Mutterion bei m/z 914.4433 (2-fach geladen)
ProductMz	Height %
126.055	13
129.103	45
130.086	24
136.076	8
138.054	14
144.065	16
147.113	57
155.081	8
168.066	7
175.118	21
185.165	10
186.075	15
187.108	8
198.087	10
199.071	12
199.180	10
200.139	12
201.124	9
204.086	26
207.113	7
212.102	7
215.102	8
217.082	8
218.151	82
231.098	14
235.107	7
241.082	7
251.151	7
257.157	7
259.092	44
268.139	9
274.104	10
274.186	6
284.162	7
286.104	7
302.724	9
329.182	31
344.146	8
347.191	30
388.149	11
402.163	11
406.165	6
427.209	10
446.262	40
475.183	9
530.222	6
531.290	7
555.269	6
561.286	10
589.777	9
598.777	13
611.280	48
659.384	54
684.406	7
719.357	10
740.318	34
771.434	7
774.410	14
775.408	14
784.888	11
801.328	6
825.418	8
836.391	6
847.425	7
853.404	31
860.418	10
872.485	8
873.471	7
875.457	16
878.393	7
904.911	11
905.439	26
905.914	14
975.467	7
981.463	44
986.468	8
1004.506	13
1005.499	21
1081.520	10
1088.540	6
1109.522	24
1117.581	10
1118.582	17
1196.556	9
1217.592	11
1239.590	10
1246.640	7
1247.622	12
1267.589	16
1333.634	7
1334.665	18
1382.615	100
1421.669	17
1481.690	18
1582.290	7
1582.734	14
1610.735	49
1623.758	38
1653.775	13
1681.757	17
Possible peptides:
1. (-17.03)-QREVDELQQSADVEAK (99%)
Source protein: MYOsin heavy chain structural genes (myo-5, Q21000) | Position in protein: 1235-1250 | Taxon: Caenorhabditis elegans | Measured neutral mass: 1826.872 Da
Peak annotations: y1-H2O (129.103) | y1-NH3 (130.086) | y1 (147.113) | int(VD-CO) (187.108) | y2-H2O (200.139) | y2-NH3 (201.124) | int(VD) (215.102) | y2 (218.151) | b2 (268.139) | int(SAD) (274.104) | y3-H2O (329.182) | int(EVD) (344.146) | y3 (347.191) | int(QSAD) (402.163) | y4 (446.262) | b9^2 (555.269) | y5 (561.286) | b10-H2O^2 (589.777) | b10^2 (598.777) | b5 (611.280) | y7 (719.357) | b6 (740.318) | b7-NH3 (836.391) | y8 (847.425) | b7 (853.404) | precursor-H2O^2 (905.439) | precursor-NH3^2 (905.914) | y9 (975.467) | b8 (981.463) | a9 (1081.520) | y10 (1088.540) | b9 (1109.522) | b10 (1196.556) | y11 (1217.592) | a11 (1239.590) | b11 (1267.589) | b12 (1382.615) | b13 (1481.690) | a14 (1582.734) | b14 (1610.735) | a15 (1653.775) | b15 (1681.757)

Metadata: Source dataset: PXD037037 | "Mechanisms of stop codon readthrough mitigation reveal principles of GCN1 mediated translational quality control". The study covers Caenorhabditis elegans and Homo sapiens. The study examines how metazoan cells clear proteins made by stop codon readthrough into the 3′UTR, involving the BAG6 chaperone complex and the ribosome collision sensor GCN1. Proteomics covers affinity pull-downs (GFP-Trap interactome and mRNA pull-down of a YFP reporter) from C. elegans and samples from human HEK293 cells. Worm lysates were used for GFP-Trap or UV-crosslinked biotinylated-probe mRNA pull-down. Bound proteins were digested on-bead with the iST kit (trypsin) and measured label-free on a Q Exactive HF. Digestion of the proteins employed trypsin. Run on Q Exactive HF, fragmented with HCD.